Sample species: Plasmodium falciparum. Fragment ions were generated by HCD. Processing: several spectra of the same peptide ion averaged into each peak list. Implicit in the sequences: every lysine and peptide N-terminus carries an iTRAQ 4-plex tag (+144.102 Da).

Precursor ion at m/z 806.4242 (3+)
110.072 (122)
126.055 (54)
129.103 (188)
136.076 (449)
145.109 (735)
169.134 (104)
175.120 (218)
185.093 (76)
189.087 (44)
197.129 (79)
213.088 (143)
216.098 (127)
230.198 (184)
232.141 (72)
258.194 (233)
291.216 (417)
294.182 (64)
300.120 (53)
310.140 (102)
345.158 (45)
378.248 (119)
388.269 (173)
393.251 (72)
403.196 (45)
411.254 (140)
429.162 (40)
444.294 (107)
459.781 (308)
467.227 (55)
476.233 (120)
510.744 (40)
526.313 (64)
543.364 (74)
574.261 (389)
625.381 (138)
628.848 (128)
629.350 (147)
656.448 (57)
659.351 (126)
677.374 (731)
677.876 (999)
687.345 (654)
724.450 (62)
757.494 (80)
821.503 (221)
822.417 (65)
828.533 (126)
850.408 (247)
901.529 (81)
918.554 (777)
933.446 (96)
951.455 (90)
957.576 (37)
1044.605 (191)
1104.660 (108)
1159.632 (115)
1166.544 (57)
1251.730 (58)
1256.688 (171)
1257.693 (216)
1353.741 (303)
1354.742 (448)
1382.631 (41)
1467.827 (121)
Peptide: EEGNLYTSQFSVPPVVLTHR
Est. probability: 0.99
Could also be: none
Mods: only the fixed ones | Bond coverage: 13 of 19 | Protein match: Merozoite surface protein P38 (PFS38, Q8I423) | Location: 104-123 | Protein's organism: Plasmodium falciparum | Order not fixed by the main ion series: E1-E2, G3-N4, S8-Q9, S11-V12, L17-H19
Peaks accounted for:
110.072 (122) <H immonium>
126.055 (54) <n/a>
129.103 (188) <n/a>
136.076 (449) <Y immonium>
145.109 (735) <intact tag>
169.134 (104) <n/a>
175.120 (218) <y1>
185.093 (76) <n/a>
189.087 (44) <n/a>
197.129 (79) <n/a>
213.088 (143) <n/a>
216.098 (127) <n/a>
230.198 (184) <n/a>
232.141 (72) <n/a>
258.194 (233) <n/a>
291.216 (417) <n/a>
294.182 (64) <VPP internal>
300.120 (53) <n/a>
310.140 (102) <n/a>
345.158 (45) <n/a>
378.248 (119) <n/a>
388.269 (173) <n/a>
393.251 (72) <VPPV internal>
403.196 (45) <b2>
411.254 (140) <y7^2>
429.162 (40) <n/a>
444.294 (107) <n/a>
459.781 (308) <y8^2>
467.227 (55) <n/a>
476.233 (120) <n/a>
510.744 (40) <n/a>
526.313 (64) <y4>
543.364 (74) <n/a>
574.261 (389) <b4>
625.381 (138) <y5>
628.848 (128) <n/a>
629.350 (147) <n/a>
656.448 (57) <n/a>
659.351 (126) <a5>
677.374 (731) <n/a>
677.876 (999) <n/a>
687.345 (654) <b5>
724.450 (62) <y6>
757.494 (80) <n/a>
821.503 (221) <y7>
822.417 (65) <a6>
828.533 (126) <n/a>
850.408 (247) <b6>
901.529 (81) <y8-17>
918.554 (777) <y8>
933.446 (96) <b7-18>
951.455 (90) <b7>
957.576 (37) <n/a>
1044.605 (191) <n/a>
1104.660 (108) <y10>
1159.632 (115) <n/a>
1166.544 (57) <b9>
1251.730 (58) <y11>
1256.688 (171) <n/a>
1257.693 (216) <n/a>
1353.741 (303) <n/a>
1354.742 (448) <n/a>
1382.631 (41) <b11-18>
1467.827 (121) <n/a>